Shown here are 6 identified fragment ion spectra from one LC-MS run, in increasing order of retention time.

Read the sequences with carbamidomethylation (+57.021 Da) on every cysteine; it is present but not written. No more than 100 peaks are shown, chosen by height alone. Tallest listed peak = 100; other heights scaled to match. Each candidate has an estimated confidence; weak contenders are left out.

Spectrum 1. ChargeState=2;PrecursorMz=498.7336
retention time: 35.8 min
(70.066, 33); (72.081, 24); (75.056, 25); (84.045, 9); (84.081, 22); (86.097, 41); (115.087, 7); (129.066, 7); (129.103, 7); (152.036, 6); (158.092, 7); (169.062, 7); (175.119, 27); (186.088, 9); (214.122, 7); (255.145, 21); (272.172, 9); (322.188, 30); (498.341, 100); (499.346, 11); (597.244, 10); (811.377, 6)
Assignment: GQTICDFR 98%
Peaks accounted for: 175.119 [y1 +R] | 322.188 [y2 +F] | 597.244 [y4 +CD] | 811.377 [y6 +TI] | 186.088 [b2 +GQ] | 169.062 [b2-NH3] | 158.092 [a2] | 84.045 [imm Q-NH3] | 86.097 [imm L/I]

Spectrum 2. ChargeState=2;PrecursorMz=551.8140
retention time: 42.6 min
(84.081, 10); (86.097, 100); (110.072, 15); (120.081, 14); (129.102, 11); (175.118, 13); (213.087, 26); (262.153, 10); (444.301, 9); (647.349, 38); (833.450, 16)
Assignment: VGLSVSAVQSR 90%
Peaks accounted for: 175.118 [y1 +R] | 262.153 [y2 +S] | 647.349 [y6] | 833.450 [y8 +SV] | 129.102 [a2] | 86.097 [imm L/I]

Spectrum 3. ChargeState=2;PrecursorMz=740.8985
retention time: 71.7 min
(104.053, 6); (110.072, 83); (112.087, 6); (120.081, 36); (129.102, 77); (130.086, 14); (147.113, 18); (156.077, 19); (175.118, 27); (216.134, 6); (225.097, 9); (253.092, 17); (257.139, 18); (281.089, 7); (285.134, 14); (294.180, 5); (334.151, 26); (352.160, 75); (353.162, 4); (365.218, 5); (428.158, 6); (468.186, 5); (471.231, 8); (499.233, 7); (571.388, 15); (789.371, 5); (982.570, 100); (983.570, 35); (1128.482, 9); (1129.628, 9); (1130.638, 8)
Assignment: VDHFPAQDLLAVR 90%
Peaks accounted for: 175.118 [y1 +R] | 571.388 [y5] | 982.570 [y9] | 1129.628 [y10 +F] | 352.160 [b3 +VDH] | 499.233 [b4 +F] | 334.151 [b3-H2O] | 471.231 [a4] | 225.097 [internal-DH-CO] | 253.092 [internal-DH] | 257.139 [internal-HF-CO] | 285.134 [internal-HF] | 110.072 [imm H] | 112.087 [imm R-NH3] | 120.081 [imm F] | 353.162 [b3 M+1] | 983.570 [y9 M+1] | 1130.638 [y10 M+1]

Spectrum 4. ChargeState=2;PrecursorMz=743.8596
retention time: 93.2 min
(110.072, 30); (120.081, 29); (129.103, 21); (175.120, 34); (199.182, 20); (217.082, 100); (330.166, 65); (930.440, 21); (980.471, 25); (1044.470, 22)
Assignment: TDLIDTTEM[Oxidation]YLR 90%
Peaks accounted for: 175.120 [y1 +R] | 1044.470 [y8] | 217.082 [b2 +TD] | 330.166 [b3 +L] | 980.471 [y8-CH4SO]

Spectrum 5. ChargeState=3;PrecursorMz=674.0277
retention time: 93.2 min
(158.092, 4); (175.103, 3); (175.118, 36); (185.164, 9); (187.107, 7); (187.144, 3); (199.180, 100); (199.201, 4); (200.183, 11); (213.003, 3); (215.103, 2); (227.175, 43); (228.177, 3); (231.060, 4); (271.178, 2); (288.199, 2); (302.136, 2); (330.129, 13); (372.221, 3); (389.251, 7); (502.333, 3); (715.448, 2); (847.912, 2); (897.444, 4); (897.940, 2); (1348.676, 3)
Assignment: LLVDDVSDEYRNVITLR 90%
Peaks accounted for: 175.118 [y1 +R] | 288.199 [y2 +L] | 389.251 [y3 +T] | 502.333 [y4 +I] | 715.448 [y6 +NV] | 847.912 [y14 2+] | 897.444 [y15 2+ +V] | 227.175 [b2 +LL] | 158.092 [y1-NH3] | 271.178 [y2-NH3] | 372.221 [y3-NH3] | 1348.676 [y11-NH3] | 199.180 [a2] | 187.107 [internal-VS] | 215.103 [internal-VD] | 231.060 [internal-DD] | 302.136 [internal-DVS] | 330.129 [internal-VDD] | 200.183 [a2 M+1] | 228.177 [b2 M+1] | 897.940 [y15 2+ M+1]

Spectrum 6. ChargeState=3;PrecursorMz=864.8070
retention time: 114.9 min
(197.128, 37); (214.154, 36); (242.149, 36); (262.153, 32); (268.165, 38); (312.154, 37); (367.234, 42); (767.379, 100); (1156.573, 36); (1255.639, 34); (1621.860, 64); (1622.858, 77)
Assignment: QLSVVETTIPGLVVFELPVHGDSR 90%
Peaks accounted for: 262.153 [y2 +SR] | 767.379 [y7] | 1156.573 [y10 +FEL] | 1255.639 [y11 +V] | 1621.860 [y15] | 242.149 [b2 +QL] | 312.154 [b3-NH3] | 214.154 [a2] | 197.128 [internal-PV] | 268.165 [internal-IPG] | 367.234 [internal-PGLV] | 1622.858 [y15 M+1]

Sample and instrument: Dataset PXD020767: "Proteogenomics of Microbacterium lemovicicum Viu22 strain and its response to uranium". Organism of origin: Microbacterium sp. LEw-1055. Sample details: strain: Viu22. For digestion, trypsin was used. The instrument was Q Exactive HF.